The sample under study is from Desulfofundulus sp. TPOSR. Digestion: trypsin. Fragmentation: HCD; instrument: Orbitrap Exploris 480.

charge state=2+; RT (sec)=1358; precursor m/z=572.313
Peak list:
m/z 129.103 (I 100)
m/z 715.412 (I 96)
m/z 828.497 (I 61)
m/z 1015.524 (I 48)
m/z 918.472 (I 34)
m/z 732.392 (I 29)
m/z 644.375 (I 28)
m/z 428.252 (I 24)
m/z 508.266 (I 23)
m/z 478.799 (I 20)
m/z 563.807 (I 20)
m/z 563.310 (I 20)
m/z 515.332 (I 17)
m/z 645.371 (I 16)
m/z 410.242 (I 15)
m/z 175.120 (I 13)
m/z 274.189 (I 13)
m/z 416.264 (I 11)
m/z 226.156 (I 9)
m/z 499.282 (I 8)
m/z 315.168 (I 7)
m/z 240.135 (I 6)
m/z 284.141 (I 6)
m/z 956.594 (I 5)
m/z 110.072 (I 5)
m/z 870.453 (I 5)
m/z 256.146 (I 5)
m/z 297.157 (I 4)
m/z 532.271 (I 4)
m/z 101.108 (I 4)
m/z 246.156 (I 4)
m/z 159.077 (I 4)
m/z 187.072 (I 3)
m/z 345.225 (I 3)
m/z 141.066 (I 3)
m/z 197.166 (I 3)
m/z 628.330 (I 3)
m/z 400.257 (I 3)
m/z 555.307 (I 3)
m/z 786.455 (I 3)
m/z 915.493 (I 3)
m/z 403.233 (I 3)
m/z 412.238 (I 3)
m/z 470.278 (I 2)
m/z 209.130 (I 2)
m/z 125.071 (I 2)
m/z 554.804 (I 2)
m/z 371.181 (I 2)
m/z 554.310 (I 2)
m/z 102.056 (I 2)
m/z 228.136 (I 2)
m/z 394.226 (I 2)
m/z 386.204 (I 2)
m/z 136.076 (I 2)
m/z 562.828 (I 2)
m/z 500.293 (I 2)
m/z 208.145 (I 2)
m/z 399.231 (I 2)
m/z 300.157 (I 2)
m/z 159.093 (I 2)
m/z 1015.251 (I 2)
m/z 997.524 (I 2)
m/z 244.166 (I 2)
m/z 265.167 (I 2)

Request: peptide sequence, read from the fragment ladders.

At charge 2+, a precursor m/z of 572.313 gives a neutral mass of 1142.611 Da.

The y series is read from the C-terminus and starts from water plus a proton (19.018):
y1 175.120: +156.102 = R
y2 274.189: +99.069 = V
y3 403.233: +129.044 = E
y4 532.271: +129.038 = E
y6 732.392: +200.121 = a gap that may be L/I + S, or T + V (this step gives no order)
y7 918.472: +186.080 = W
y8 1015.524: +97.052 = P
MH+ minus the last y ion: 128.09 = K

With a proton (1.007) as the starting point, the b ladder from the N-terminus reads:
b2 226.156: +225.149 = a gap that may be K + P (this step gives no order)
b3 412.238: +186.082 = W

These steps get as far as KPW[gap 200.121]EEVR, leaving the gaps open.

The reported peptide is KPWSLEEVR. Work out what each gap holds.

The gap of 200.121 is SL, calculated 200.116.
Calculated mass 1142.608 Da; observed 1142.611 Da.

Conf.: firm, 99%
What each peak is: 1015.524 (y(8)); 918.472 (y(7)); 732.392 (y(6)); 508.266 (y(8)^2+); 563.807 (parent-H2O^2+ isotope); 563.310 (parent-H2O^2+); 175.120 (y(1)); 274.189 (y(2)); 226.156 (b(2)); 532.271 (y(4)); 101.108 (a(1)); 628.330 (y(5)-NH3); 403.233 (y(3)); 412.238 (b(3)); 209.130 (b(2)-NH3); 102.056 (imm(E)); 394.226 (b(3)-H2O); 386.204 (y(3)-NH3); 208.145 (b(2)-H2O); 159.093 (imm(W)); 997.524 (y(8)-H2O)
Another precursor seems to contribute: INEAAELINR (2+, m/z 571.81): 228.136 (b(2)); 515.332 (y(4)); 644.375 (y(5)); 715.412 (y(6)); 786.455 (y(7)); 915.493 (y(8))